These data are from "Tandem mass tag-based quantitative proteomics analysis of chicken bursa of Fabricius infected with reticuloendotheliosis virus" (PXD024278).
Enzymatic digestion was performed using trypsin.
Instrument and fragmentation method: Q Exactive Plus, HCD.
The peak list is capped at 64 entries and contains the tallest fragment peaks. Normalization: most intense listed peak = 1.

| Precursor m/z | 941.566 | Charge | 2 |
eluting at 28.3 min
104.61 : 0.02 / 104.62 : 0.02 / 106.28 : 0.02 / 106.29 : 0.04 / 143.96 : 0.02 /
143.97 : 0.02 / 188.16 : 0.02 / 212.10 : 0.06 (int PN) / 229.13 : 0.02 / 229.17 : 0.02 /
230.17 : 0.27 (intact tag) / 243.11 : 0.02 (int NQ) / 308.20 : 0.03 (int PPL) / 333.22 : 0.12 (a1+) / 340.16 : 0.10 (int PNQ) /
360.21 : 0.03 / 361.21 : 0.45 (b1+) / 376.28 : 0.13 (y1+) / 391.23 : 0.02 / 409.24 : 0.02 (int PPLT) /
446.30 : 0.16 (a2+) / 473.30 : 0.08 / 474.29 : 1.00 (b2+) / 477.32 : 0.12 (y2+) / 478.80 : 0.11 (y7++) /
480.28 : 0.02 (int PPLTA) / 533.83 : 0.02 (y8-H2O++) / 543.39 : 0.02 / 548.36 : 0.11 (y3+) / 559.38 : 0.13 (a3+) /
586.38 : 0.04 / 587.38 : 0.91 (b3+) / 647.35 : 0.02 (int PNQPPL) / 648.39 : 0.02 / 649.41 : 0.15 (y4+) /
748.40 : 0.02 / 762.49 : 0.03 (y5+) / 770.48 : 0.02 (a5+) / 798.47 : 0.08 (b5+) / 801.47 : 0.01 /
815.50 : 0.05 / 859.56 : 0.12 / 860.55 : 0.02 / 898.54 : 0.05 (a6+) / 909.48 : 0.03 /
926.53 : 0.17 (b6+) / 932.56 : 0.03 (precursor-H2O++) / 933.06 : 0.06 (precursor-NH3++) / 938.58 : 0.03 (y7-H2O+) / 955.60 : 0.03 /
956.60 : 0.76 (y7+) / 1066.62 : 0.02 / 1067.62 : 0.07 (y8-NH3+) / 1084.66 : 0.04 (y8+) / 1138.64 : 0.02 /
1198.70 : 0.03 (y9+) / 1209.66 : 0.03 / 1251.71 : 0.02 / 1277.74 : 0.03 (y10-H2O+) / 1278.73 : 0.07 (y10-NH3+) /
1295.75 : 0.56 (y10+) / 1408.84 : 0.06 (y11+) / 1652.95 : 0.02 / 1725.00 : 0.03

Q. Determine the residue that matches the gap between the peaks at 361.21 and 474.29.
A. A residue mass of 113.08, that of leucine or isoleucine (L/I), matches the observed gap of 113.08.

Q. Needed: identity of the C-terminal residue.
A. K = lysine.

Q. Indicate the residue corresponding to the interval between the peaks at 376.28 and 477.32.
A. The separation is 101.04, consistent with threonine (T) at residue mass 101.05.

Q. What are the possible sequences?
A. [+229.1629]-MIIPNQPPLTATK[+229.1629] 99%

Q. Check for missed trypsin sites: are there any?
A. It has none.

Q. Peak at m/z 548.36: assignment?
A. The ion y3+ accounts for m/z 548.36: the last 3 residues (ATK), charge 1+.